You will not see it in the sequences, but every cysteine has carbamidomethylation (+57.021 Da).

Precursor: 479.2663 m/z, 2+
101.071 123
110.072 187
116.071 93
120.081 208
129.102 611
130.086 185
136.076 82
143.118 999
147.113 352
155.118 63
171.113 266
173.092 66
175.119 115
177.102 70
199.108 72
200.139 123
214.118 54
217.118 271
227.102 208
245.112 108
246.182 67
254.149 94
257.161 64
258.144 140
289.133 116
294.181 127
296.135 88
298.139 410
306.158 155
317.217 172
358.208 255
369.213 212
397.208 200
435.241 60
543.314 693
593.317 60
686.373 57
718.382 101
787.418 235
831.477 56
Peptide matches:
1) AVTE[+14.0157]PEAVK (confidence 0.90)
PTMs: methylation on E4 | Chemical formula: C42H72N10O15 | Calculated mass: 956.5179 Da | Share of listed intensity explained: 66% | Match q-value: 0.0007 | From protein: 5-methyltetrahydropteroyltriglutamate--homocysteine S-methyltransferase (met-8, Q1K5P6) | Protein's organism: Neurospora crassa | Stretches of unproven order: A1-V2, P5-E6
Assignments: 129.102: y1-H2O | 130.086: y1-NH3 | 143.118: a2 | 147.113: y1 | 171.113: b2 | 199.108: internal PE-CO | 217.118: internal TE[+14.0157]-CO | 227.102: internal PE | 245.112: internal TE[+14.0157] | 246.182: y2 | 254.149: b3-H2O | 298.139: internal PEA | 317.217: y3 | 397.208: b4-H2O | 543.314: y5 | 686.373: y6 | 787.418: y7

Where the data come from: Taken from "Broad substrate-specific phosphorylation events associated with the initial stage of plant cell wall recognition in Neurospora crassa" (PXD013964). Origin (species): Neurospora crassa. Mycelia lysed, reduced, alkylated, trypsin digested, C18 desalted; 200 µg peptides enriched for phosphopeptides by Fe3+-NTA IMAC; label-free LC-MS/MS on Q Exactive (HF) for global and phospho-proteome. Sample conditions: strain: FGSC 2489; genotype: wild type; medium: Vogel's salts, pre-grown on 2% sucrose; treatment: glucomannodextrins; dose: 2 mM; time: 2 minute. Protease used: trypsin.